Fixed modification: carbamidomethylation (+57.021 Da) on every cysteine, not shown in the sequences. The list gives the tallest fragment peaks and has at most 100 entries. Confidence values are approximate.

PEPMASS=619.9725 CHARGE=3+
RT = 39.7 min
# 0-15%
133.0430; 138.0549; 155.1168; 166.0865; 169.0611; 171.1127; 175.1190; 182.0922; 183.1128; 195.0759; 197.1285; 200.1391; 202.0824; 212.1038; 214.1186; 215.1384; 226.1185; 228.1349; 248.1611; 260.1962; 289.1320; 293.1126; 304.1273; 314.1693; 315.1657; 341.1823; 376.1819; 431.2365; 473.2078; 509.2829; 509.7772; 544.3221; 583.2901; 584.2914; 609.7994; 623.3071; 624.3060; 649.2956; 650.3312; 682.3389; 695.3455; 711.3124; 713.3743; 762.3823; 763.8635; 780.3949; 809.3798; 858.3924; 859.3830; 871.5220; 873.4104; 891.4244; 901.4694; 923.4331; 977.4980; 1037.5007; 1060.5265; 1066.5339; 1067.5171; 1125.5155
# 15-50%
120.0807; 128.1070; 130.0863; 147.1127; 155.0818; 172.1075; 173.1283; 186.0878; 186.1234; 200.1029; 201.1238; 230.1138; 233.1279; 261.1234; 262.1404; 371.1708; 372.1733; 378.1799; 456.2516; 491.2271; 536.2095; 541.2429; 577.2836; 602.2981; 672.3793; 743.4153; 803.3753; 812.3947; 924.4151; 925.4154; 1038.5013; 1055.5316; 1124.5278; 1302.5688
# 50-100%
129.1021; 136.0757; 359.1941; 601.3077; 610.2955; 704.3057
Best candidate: LSNLKPEDSAVYYCAK
ID confidence: almost certain
Explained intensity: 30% | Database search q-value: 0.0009 | Neutral mass: 1856.896 Da | Residues the ladder does not order: L1-S2, L4-K5, P6-A10, C14-A15
What each peak is: [(129.1021, "y1-H2O"), (130.0863, "y1-NH3"), (133.0430, "imm C(cam)"), (136.0757, "imm Y"), (147.1127, "y1"), (173.1283, "a2"), (183.1128, "b2-H2O"), (200.1391, "y2-H2O"), (201.1238, "b2"), (315.1657, "b3"), (378.1799, "y3"), (541.2429, "y4"), (650.3312, "b12-H2O(2+)"), (704.3057, "y5"), (763.8635, "y13-NH3(2+)"), (803.3753, "y6"), (1038.5013, "b10-NH3"), (1055.5316, "b10"), (1302.5688, "y11")]

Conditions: Sample from Dicentrarchus labrax. Sample conditions: material: blood serum. Digestion enzyme: trypsin. Mass spectrometer: Orbitrap Exploris 480.